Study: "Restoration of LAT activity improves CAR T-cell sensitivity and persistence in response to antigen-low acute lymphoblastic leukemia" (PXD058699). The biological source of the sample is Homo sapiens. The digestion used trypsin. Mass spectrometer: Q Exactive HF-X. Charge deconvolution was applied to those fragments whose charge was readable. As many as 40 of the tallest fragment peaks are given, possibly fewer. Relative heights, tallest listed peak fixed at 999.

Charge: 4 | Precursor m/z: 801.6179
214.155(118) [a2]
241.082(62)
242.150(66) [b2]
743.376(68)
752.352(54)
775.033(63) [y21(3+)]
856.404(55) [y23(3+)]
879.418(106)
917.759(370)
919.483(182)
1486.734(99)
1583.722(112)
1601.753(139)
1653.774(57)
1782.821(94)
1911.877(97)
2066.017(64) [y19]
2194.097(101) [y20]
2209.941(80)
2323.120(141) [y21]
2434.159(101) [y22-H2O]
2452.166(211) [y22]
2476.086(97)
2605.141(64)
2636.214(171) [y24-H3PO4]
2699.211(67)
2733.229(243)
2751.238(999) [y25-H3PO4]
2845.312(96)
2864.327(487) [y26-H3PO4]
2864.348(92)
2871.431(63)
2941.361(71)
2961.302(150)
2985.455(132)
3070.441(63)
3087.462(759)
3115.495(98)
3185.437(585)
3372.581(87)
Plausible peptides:
* QLLDS[Phospho]DEEQEEDEGRNRAPELGAPGIQK | probable
PTMs: phosphorylation on S5
Molecular formula: C128H208N39O55P
Calculated mass: 3202.4416 Da
Error: +0.3 ppm
Bonds covered: 6 of 27
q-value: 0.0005
Species: Homo sapiens
Residues the ladder does not order: Q1-L2, L3-S5, E10-K28